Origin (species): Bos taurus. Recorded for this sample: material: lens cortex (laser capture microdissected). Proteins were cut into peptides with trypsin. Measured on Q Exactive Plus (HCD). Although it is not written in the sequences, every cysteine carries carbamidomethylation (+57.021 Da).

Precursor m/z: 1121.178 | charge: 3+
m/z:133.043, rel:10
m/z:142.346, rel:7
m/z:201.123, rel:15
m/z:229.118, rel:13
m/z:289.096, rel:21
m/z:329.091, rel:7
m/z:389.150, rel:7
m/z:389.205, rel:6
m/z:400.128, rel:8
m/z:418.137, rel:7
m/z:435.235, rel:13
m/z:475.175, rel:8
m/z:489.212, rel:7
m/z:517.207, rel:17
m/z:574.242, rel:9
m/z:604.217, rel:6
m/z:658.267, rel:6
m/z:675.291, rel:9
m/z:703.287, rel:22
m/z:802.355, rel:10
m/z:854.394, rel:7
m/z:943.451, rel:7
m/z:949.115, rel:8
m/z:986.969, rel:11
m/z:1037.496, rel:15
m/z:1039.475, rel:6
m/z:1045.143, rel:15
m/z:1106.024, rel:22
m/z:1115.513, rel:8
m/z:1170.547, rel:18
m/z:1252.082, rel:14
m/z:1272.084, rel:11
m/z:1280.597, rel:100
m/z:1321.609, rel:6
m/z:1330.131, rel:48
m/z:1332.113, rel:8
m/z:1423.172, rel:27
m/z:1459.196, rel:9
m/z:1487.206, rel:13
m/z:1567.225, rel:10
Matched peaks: 133.043 Imm-C(cam); 201.123 a2+; 229.118 b2+; 289.096 int CGA; 389.150 b3+; 389.205 y6++; 418.137 int ECGA; 435.235 y3+; 475.175 int CGAW; 489.212 a5+; 517.207 b5+; 675.291 a6+; 703.287 b6+; 802.355 b7+; 943.451 y15++; 986.969 y16++; 1037.496 y17++; 1045.143 y26+++; 1106.024 y18++; 1115.513 prec-NH3+++; 1170.547 y19++; 1252.082 y20++; 1272.084 y21-NH3++; 1280.597 y21++; 1321.609 y22-NH3++; 1330.131 y22++; 1423.172 y23++; 1487.206 y25++; 1567.225 y26++
Interpretation: VECGAWVGYEHTSFCGQQFVLERGEYPR
ID confidence: 90%
Other possibilities: none
Theoretical neutral mass: 3360.5081 Da | Intensity explained: 86% | Bond coverage: 13 of 27 | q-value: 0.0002 | Precursor neutral mass: 3360.512 Da | Residues the ladder does not order: V1-E2, G4-A5, F14-E22, R23-E25, Y26-R28